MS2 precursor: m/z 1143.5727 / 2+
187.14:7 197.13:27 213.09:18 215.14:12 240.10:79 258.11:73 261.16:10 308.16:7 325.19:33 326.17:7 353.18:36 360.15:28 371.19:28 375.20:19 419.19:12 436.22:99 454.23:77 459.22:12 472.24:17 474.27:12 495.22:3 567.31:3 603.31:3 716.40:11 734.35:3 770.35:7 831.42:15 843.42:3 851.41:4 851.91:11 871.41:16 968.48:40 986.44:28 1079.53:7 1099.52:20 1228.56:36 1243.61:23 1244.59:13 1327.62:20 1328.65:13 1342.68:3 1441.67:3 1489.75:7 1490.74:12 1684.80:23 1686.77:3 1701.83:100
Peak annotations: 187.14 -> int(LT-CO), 197.13 -> int(LT-H2O), 213.09 -> int(PD), 215.14 -> int(LT), 240.10 -> b2-H2O, 258.11 -> b2, 261.16 -> y3, 353.18 -> b3-H2O, 360.15 -> int(PDF), 371.19 -> b3, 375.20 -> y4, 454.23 -> b4-H2O, 472.24 -> b4, 474.27 -> y5, 495.22 -> int(HDLE), 567.31 -> b5-H2O, 603.31 -> y6, 716.40 -> y7, 734.35 -> int(PDFVFQ), 831.42 -> y8, 851.41 -> y15²⁺, 968.48 -> y9, 1079.53 -> y10-NH3, 1243.61 -> y11, 1342.68 -> y12, 1489.75 -> y13, 1490.74 -> y13 iso1, 1684.80 -> y15-NH3, 1701.83 -> y15
Proposed sequence: EQLTIPDFVFQHDLEVNGGK (prob. 99%)
Modifications: none
Elemental formula: C103H156N26O33
Mass error: -0.9 ppm
Cleavages seen: 14 of 19
Residues whose order the peaks leave open: E1-Q2, P6-D7, F10-Q11, G18-K20

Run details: organism=Arabidopsis thaliana. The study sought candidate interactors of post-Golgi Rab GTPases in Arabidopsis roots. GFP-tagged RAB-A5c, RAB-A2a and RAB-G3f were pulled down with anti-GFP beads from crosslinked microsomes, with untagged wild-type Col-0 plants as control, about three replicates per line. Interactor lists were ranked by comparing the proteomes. Experimental condition: strain: Col-0; material: roots; treatment: naphthyl acetic acid; dose: 5 µM; time: 3 days after treatment (17 days growth); medium: 0.3x Murashige and Skoog, 1% sucrose, liquid; extract: anti-GFP co-immunoprecipitation of crosslinked microsomes. Proteins were proteolysed with trypsin. MS/MS acquired on Q Exactive.